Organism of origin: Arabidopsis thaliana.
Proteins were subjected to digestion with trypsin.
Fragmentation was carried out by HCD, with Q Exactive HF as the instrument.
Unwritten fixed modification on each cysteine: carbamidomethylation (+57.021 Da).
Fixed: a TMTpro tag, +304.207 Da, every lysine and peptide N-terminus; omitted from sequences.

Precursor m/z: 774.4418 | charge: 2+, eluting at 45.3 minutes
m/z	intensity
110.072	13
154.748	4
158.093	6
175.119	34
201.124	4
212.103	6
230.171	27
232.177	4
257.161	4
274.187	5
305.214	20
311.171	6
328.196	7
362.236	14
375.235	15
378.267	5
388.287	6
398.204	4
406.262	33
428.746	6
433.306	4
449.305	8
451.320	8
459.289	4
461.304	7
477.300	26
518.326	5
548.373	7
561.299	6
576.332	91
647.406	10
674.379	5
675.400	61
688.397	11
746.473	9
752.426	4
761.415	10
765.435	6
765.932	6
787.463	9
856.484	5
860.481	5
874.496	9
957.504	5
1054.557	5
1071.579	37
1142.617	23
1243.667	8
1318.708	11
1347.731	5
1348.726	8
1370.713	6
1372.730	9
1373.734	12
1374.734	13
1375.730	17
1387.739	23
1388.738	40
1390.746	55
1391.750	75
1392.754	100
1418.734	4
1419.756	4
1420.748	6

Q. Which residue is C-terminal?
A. Arginine, symbol R.

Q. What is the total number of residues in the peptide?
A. Number of residues: 12.

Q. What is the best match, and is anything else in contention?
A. TAPNVSLGETVR
Confidence: very strong, 99%
Alternatives: n/a

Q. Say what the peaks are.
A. 175.119 y1, 274.187 y2, 375.235 y3, 561.299 y5, 674.379 y6, 761.415 y7, 860.481 y8, 1071.579 y10, 1142.617 y11, 406.262 b1, 477.300 b2, 688.397 b4, 787.463 b5, 874.496 b6, 158.093 y1-NH3, 257.161 y2-NH3, 957.504 y9-NH3, 1054.557 y10-NH3, 459.289 b2-H2O, 856.484 b6-H2O, 378.267 a1, 449.305 a2, 765.435 p-H2O++, 765.932 p-NH3++, 311.171 int PNV, 398.204 int PNVS, 305.214 cleaved tag

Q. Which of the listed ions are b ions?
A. b1, b2, b4, b5 and b6.

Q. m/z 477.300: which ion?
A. Peak at m/z 477.300, assigned b2: the first 2 residues (TA), charge 1+.